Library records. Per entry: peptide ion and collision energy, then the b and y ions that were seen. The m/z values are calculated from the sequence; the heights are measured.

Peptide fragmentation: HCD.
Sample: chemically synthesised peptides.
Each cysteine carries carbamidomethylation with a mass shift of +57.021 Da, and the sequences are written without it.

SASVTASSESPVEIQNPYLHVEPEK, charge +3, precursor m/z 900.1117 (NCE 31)
147.113	100	y1
159.076	78	b2
187.108	37	y3²⁺
246.108	69	b3
345.177	13	b4
373.208	95	y3
446.225	19	b5
502.251	25	y4
601.319	25	y5
604.294	5	b7
691.326	8	b8
738.378	26	y6
798.407	27	y13²⁺
820.368	5	b9
851.462	6	y7
896.467	36	y15²⁺
939.983	28	y16²⁺
1014.525	6	y8
1048.021	4	y18²⁺
1091.537	36	y19²⁺
1111.578	94	y9
1127.055	14	y20²⁺
1177.579	12	y21²⁺
1225.621	33	y10
1270.629	7	y23²⁺
1276.611	3	b24²⁺
1353.680	24	y11
1466.764	13	y12
1595.806	10	y13
1791.928	19	y15
1878.960	7	y16

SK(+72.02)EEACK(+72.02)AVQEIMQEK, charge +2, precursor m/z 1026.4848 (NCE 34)
147.113	51	y1
276.155	23	y2
288.155	100	b2
404.214	34	y3
417.198	70	b3
535.254	77	y4
546.241	23	b4
617.278	14	b5
648.339	47	y5
777.381	40	y6
905.440	40	y7
1004.508	43	y8
1075.545	67	y9
1275.661	31	y10

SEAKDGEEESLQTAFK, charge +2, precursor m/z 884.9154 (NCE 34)
147.113	100	y1
217.082	27	b2
294.181	45	y2
365.218	54	y3
466.266	17	y4
594.325	25	y5
794.441	24	y7

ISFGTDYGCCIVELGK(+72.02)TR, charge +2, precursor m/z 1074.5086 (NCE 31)
175.119	100	y1
201.123	31	b2
276.167	32	y2
348.192	5	b3
405.213	14	b4
476.283	16	y3
533.304	74	y4
646.388	57	y5
654.326	2	y10²⁺
764.368	8	y12²⁺
775.431	76	y6
784.351	10	b7
821.882	22	y13²⁺
841.373	7	b8
874.499	50	y7
987.583	27	y8
1502.629	1	b13
1642.756	32	y13
1743.804	3	y14

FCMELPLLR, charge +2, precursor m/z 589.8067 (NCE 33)
175.119	22	y1
288.203	3	y2
308.106	34	b2
401.287	2	y3
439.147	3	b3
498.340	49	y4
568.189	3	b4
611.424	38	y5
740.466	50	y6
871.507	100	y7
1031.538	15	y8

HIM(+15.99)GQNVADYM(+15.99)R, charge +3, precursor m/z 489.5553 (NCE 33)
175.119	21	y1
199.596	5	b3²⁺
228.107	2	b4²⁺
243.112	2	y3²⁺
251.150	23	b2
292.136	17	b5²⁺
300.626	2	y4²⁺
322.154	5	y2
349.158	13	b6²⁺
398.186	18	b3
398.692	7	b7²⁺
455.207	19	b4
485.218	32	y3
583.266	41	b5
600.245	48	y4
671.282	87	y5
697.309	100	b6
770.350	5	y6
796.377	7	b7
884.393	2	y7

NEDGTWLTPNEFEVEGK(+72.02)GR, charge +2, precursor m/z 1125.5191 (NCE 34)
175.119	55	y1
232.140	11	y2
244.093	20	b2
359.120	10	b3
489.278	31	y4
517.189	6	b5
618.321	16	y5
717.389	13	y6
846.432	8	y7
993.500	13	y8
1122.543	6	y9
1333.638	100	y11
1434.686	36	y12
1547.770	17	y13

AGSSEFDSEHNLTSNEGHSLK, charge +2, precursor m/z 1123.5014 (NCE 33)
129.066	16	b2
147.113	34	y1
216.098	15	b3
260.197	13	y2
347.229	81	y3
432.173	28	b5
484.288	45	y4
541.309	80	y5
668.834	11	y12²⁺
670.352	32	y6
694.268	26	b7
776.871	16	y14²⁺
784.395	28	y7
871.427	80	y8
907.919	27	y16²⁺
910.342	18	b9
950.391	25	b18²⁺
972.474	88	y9
993.907	31	b19²⁺
1015.956	13	y18²⁺
1047.401	54	b10
1050.449	18	b20²⁺
1059.472	26	y19²⁺
1085.559	60	y10
1087.983	12	y20²⁺
1161.444	68	b11
1199.601	100	y11
1274.528	56	b12
1336.660	98	y12
1375.576	23	b13
1465.703	23	y13
1552.735	55	y14
1576.651	9	b15
1667.762	28	y15
1705.694	19	b16
1762.715	34	b17

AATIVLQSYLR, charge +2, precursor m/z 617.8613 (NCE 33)
143.081	11	b2
175.119	17	y1
244.129	32	b3
288.203	9	y2
357.213	12	b4
451.266	4	y3
456.282	4	b5
538.298	23	y4
666.357	45	y5
779.441	86	y6
878.509	100	y7
991.594	22	y8
1092.641	10	y9

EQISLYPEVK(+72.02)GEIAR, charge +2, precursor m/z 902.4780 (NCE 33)
175.119	5	y1
246.156	2	y2
258.108	21	b2
359.240	2	y3
371.193	6	b3
458.225	3	b4
488.283	1	y4
535.796	5	y9²⁺
545.304	5	y5
571.309	2	b5
617.327	1	y10²⁺
734.372	1	b6
745.420	6	y6
844.489	7	y7
973.531	3	y8
1070.584	100	y9
1233.647	42	y10
1346.731	10	y11
1433.763	24	y12
1546.848	7	y13

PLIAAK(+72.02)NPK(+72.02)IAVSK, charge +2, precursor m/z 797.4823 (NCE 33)
147.113	24	y1
211.144	100	b2
234.145	21	y2
324.228	30	b3
333.213	6	y3
395.265	24	b4
404.250	23	y4
466.302	12	b5
517.334	16	y5
539.319	3	b9²⁺
564.835	3	y9²⁺
666.419	10	b6
717.451	3	y6
780.461	7	b7
814.503	57	y7
928.546	34	y8
1077.630	6	b9
1128.662	19	y9
1199.699	27	y10
1270.737	52	y11
1383.821	17	y12